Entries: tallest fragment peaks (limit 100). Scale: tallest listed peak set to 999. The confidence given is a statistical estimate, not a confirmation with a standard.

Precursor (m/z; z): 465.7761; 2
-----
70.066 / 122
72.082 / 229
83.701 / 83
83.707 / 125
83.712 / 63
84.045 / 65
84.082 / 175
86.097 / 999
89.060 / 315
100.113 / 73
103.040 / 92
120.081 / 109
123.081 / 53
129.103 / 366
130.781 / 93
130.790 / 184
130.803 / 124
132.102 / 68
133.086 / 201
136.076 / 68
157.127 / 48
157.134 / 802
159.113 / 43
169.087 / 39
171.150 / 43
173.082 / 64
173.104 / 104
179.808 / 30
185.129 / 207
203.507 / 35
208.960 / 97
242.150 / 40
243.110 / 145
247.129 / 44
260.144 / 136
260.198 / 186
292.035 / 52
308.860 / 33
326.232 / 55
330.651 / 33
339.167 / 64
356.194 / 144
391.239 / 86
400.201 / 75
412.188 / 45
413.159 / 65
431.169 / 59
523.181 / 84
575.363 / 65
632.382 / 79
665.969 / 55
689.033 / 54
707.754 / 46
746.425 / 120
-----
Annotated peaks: 84.08 is imm. K-NH3; 86.10 is imm. L/I; 132.10 is y1; 157.13 is a2; 185.13 is b2; 242.15 is int. GAI; 243.11 is int. NGA; 260.14 is int. MK; 260.20 is y2; 339.17 is b4-NH3; 356.19 is b4; 391.24 is y3; 575.36 is y5; 632.38 is y6; 746.43 is y7
Ranking:
* ALNGAIMKI, 0.99
Modified residues: none | Monoisotopic mass: 929.5368 Da | Share of listed intensity explained: 48% | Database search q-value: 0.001 | Organism: Homo sapiens

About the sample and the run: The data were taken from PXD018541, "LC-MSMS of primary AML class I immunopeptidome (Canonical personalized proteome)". The biological material was derived from Homo sapiens. The study sought tumor-specific antigens for an anti-leukemia vaccine by deep profiling of MHC class I-presented peptides from primary acute myeloid leukemia samples of 19 patients. Immunopeptidomes were searched against personalized canonical proteomes derived from each patient's RNA sequencing. One patient sample was expanded as a xenograft tumor in immunodeficient mice. Recorded for this sample: material: leukemic blasts; clinical group: acute myeloid leukemia; extract: MHC class I peptides. Was there a digestion step? No, the peptides were measured without protease treatment. Recorded on Q Exactive HF.